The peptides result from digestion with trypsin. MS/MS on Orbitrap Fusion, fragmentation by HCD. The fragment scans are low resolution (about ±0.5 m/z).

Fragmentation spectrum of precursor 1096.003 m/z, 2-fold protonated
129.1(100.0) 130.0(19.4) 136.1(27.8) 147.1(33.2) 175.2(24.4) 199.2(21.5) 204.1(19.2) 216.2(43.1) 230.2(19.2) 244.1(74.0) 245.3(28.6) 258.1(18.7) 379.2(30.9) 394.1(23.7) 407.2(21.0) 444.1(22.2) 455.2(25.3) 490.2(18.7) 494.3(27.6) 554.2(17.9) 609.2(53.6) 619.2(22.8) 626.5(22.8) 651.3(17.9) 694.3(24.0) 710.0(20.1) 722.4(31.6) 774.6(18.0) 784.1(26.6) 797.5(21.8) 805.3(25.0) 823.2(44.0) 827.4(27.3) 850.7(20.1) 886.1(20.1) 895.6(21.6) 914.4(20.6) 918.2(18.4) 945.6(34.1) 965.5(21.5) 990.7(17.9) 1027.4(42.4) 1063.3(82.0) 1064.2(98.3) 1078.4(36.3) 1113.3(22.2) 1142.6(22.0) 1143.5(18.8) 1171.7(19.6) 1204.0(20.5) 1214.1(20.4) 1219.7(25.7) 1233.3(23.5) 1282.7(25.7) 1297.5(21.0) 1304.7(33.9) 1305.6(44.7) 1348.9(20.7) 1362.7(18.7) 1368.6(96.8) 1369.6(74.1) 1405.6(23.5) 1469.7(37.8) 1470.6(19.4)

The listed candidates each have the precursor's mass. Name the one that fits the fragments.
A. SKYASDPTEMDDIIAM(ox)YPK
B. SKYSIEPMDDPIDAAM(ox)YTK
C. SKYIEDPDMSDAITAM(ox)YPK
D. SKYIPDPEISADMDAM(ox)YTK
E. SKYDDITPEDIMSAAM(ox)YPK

SKYDDITPEDIMSAAM(ox)YPK, choice E. A count of matched b and y ions gives 10 for A, 5 for B, 8 for C, 5 for D and 16 for E.

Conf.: probable, 95%
Peak identities: y1-H2O 129.1, immonium Y 136.1, y1 147.1, b2-NH3 199.2, b2 216.2, y2 244.1, b3 379.2, y3 407.2, b4 494.3, y4 554.2, b5 609.2, a6 694.3, b6 722.4, b7-H2O 805.3, b7 823.2, y8 914.4, y9 1027.4, y10 1142.6, y10 iso1 1143.5, y12 1368.6, y12 iso1 1369.6, y13 1469.7, y13 iso1 1470.6